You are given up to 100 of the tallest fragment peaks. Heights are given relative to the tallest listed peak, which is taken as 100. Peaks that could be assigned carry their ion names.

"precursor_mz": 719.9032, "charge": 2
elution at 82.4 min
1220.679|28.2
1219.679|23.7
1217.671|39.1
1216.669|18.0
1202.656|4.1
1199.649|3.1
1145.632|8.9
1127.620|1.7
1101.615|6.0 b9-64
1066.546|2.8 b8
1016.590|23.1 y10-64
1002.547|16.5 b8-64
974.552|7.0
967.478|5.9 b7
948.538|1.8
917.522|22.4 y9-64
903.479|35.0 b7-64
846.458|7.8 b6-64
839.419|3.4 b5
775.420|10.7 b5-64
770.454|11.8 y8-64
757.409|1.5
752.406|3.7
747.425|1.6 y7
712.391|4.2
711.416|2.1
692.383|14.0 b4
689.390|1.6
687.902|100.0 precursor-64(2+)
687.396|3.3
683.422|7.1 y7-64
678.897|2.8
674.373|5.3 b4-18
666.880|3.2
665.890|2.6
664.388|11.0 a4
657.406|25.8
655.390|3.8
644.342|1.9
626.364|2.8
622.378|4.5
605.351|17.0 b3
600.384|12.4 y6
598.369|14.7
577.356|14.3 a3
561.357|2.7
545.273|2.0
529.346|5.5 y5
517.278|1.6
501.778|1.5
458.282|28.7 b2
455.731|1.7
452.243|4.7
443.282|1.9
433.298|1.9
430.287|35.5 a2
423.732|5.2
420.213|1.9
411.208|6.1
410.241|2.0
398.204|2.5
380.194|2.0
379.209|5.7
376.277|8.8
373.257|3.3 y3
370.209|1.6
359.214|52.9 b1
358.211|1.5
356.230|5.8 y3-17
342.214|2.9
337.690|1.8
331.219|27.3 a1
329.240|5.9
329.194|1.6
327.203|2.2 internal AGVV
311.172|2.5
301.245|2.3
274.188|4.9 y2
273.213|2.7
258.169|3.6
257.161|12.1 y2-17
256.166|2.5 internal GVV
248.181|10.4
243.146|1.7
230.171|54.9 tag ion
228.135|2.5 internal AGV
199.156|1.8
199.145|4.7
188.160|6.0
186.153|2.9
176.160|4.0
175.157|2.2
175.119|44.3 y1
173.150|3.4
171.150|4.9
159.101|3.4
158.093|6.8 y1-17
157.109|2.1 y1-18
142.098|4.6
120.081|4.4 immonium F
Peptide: (tmt)-EVFSM(ox)AGVVVR 99%
PTMs: a TMT 6/10/11-plex tag on the N-terminus and oxidation on M5; Molecular formula: C61[13C]4H108N15[15N]O18S; Cleavages seen: 10 of 10; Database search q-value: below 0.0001; Source protein: Heterogeneous nuclear ribonucleoprotein M (Hnrnpm, Q9D0E1); Protein's organism: Mus musculus; Observed mass: 1437.792 Da; Order not fixed by the main ion series: none

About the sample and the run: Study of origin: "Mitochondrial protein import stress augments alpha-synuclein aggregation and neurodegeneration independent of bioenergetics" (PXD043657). Derived from Mus musculus. Sample details: material: spinal cord, Triton X-100 insoluble fraction; extract: 0.5% Triton X-100 insoluble fraction. Digest: trypsin. Instrument for these spectra: Orbitrap Fusion Lumos.